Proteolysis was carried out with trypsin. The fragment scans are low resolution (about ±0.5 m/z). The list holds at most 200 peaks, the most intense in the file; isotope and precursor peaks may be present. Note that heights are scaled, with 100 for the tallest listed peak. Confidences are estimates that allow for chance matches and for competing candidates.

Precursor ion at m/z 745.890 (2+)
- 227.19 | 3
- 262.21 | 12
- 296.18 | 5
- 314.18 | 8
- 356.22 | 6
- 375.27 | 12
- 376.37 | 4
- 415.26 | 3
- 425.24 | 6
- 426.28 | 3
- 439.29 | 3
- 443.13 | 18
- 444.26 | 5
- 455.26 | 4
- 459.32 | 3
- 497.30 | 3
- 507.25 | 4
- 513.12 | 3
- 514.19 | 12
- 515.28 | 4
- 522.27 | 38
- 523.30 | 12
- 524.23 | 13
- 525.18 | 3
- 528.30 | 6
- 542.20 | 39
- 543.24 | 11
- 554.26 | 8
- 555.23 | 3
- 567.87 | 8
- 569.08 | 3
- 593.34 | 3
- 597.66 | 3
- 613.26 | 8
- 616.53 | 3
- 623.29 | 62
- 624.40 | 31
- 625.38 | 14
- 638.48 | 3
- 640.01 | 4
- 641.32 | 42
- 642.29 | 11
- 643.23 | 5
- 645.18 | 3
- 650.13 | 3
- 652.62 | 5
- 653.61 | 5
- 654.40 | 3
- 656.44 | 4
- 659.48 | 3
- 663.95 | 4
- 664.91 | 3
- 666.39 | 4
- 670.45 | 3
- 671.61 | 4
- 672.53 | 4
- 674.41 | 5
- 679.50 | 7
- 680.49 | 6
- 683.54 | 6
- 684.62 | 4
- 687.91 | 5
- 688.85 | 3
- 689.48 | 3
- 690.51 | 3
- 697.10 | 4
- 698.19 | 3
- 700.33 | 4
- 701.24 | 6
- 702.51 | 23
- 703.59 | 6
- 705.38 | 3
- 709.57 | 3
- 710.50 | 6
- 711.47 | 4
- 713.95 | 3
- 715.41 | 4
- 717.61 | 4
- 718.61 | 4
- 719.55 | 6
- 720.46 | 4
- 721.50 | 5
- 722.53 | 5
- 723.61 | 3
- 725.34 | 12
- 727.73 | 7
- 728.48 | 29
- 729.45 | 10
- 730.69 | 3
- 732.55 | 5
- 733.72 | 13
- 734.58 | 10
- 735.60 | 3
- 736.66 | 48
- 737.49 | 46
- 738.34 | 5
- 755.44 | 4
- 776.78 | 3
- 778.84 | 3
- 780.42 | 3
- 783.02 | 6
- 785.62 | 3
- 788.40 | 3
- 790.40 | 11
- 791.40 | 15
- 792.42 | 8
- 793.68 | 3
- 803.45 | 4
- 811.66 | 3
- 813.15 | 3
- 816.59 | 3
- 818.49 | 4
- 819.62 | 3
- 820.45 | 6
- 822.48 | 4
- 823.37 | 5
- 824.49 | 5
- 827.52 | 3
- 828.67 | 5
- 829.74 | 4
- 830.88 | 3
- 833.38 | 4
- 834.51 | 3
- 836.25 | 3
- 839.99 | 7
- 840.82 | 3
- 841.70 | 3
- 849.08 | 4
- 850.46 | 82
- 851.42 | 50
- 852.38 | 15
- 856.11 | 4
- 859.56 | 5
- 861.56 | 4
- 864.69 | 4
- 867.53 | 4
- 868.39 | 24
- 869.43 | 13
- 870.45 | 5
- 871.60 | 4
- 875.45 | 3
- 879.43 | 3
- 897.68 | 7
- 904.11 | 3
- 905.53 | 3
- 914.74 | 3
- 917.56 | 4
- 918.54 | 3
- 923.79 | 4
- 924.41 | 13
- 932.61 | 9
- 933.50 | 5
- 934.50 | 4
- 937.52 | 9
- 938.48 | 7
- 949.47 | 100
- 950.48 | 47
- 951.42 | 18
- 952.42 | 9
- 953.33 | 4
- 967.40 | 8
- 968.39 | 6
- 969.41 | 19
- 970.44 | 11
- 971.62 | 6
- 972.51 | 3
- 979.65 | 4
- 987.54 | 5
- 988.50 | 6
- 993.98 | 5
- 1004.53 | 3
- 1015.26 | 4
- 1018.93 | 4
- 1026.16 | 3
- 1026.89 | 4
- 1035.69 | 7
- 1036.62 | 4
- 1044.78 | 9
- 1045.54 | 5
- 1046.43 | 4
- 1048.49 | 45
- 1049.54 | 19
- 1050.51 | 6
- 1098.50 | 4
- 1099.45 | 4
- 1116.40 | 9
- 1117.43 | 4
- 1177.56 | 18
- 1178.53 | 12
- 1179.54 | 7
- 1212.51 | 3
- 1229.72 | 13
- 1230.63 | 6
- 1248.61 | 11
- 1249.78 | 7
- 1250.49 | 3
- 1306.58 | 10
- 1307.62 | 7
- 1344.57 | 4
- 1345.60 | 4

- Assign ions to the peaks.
  262.21 = y2 +DK | 375.27 = y3 +I | 522.27 = y4 +F | 623.29 = y5 +T | 850.46 = y7 +NI | 949.47 = y8 +V | 1048.49 = y9 +V | 1177.56 = y10 +E | 1306.58 = y11 +E | 702.51 = y12^2+ +P | 314.18 = b3 +SPE | 443.13 = b4 +E | 542.20 = b5 +V | 641.32 = b6 +V | 868.39 = b8 +NI | 969.41 = b9 +T | 1116.40 = b10 +F | 1229.72 = b11 +I | 1344.57 = b12 +D | 296.18 = b3-H2O | 524.23 = b5-H2O | 1098.50 = b10-H2O | 514.19 = a5 | 613.26 = a6 | 736.66 = precursor-H2O^2+ | 376.37 = y3 isotope | 444.26 = b4 isotope | 523.30 = y4 isotope | 525.18 = b5-H2O isotope | 543.24 = b5 isotope | 624.40 = y5 isotope | 642.29 = b6 isotope | 851.42 = y7 isotope | 869.43 = b8 isotope | 950.48 = y8 isotope | 970.44 = b9 isotope | 1049.54 = y9 isotope | 1117.43 = b10 isotope | 1178.53 = y10 isotope | 1230.63 = b11 isotope | 1307.62 = y11 isotope | 1345.60 = b12 isotope

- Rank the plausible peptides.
    SPEEVVNITFIDK (prob. 99%)

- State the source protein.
  2Fe-2S ferredoxin-type domain-containing protein (A0A8W8LWK3), residues 61 to 73.